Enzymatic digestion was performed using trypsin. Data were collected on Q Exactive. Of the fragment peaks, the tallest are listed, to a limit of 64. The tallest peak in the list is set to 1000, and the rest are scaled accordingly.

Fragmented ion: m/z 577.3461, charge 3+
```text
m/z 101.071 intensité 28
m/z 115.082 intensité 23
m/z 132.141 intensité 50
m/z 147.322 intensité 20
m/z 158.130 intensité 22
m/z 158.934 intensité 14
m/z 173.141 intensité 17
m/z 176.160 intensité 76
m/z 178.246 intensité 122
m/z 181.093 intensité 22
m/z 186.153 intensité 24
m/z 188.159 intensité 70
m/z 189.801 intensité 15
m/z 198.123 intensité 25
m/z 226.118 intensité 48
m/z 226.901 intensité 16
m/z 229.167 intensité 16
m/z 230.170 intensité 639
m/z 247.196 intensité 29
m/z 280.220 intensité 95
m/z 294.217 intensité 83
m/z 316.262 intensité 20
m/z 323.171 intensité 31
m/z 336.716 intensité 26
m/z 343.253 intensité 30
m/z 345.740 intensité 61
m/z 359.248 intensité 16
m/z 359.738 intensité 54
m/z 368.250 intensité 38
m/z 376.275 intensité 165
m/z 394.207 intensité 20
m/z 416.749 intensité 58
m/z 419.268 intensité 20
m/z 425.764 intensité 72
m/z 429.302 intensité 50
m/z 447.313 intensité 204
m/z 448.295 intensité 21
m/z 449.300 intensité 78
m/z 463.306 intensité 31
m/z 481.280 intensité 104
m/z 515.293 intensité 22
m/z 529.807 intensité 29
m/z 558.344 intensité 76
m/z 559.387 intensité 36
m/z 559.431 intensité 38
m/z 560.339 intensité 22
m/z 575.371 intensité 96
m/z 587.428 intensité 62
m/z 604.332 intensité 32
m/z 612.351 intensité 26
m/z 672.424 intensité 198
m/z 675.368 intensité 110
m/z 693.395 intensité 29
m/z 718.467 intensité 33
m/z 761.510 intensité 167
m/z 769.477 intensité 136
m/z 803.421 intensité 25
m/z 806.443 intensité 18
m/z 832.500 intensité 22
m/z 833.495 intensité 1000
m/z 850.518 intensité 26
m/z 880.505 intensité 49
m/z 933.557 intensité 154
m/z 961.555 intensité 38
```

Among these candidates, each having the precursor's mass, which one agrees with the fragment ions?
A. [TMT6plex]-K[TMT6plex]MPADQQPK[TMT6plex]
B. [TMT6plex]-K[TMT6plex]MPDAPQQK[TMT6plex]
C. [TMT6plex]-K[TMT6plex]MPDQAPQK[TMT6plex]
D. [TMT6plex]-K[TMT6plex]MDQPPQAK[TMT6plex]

Answer: D
Totals of matched b and y ions: 5 for A, 5 for B, 8 for C and 14 for D.

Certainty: confident, 99%
Annotated peaks:
* 376.275 = y1
* 447.313 = y2
* 575.371 = y3
* 672.424 = y4
* 336.716 = y4++
* 769.477 = y5
* 587.428 = b1
* 294.217 = b1++
* 718.467 = b2
* 359.738 = b2++
* 833.495 = b3
* 961.555 = b4
* 481.280 = b4++
* 529.807 = b5++
* 359.248 = y1-NH3
* 429.302 = y2-H2O
* 558.344 = y3-NH3
* 880.505 = y6-NH3
* 559.431 = a1
* 933.557 = a4
* 198.123 = internal QP-CO
* 226.118 = internal QP
* 323.171 = internal QPP
* 394.207 = internal PPQA
* 101.071 = immonium Q
* 230.170 = cleaved tag